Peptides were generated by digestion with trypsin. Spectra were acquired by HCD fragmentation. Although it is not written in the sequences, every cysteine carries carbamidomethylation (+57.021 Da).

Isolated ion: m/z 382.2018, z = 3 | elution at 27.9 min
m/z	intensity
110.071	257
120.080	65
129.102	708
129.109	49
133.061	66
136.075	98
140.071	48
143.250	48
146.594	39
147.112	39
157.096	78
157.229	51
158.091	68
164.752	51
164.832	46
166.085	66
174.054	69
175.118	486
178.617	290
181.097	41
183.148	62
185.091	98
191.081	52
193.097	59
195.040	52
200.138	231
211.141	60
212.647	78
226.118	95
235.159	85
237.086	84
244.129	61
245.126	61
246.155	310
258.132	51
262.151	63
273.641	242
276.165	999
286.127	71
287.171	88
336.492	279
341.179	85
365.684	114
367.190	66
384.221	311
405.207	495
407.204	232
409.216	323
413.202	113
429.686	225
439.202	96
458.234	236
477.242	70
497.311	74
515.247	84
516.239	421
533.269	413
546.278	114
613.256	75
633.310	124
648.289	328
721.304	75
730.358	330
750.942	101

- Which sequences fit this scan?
  AKSPLDQETR (confidence 0.99)

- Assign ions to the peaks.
  y1-NH3	158.091
y1	175.118
b2	200.138
y4-H2O++	258.132
y2	276.165
b3	287.171
b4	384.221
y3	405.207
internal-SPLD	413.202
b5	497.311
y4-NH3	516.239
y4	533.269
y5	648.289

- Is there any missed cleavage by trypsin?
  The missed-cleavage count is 1, with no cut after K2.

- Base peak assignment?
  The peak at m/z 276.165 comes from y2, that is, the last 2 residues (TR), charge 1+.

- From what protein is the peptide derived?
  Intraflagellar transport protein 140 homolog (IFT140, Q96RY7), residues 1319 to 1328.

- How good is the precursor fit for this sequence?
  Error in ppm: -4.2 (calculated m/z 382.2034).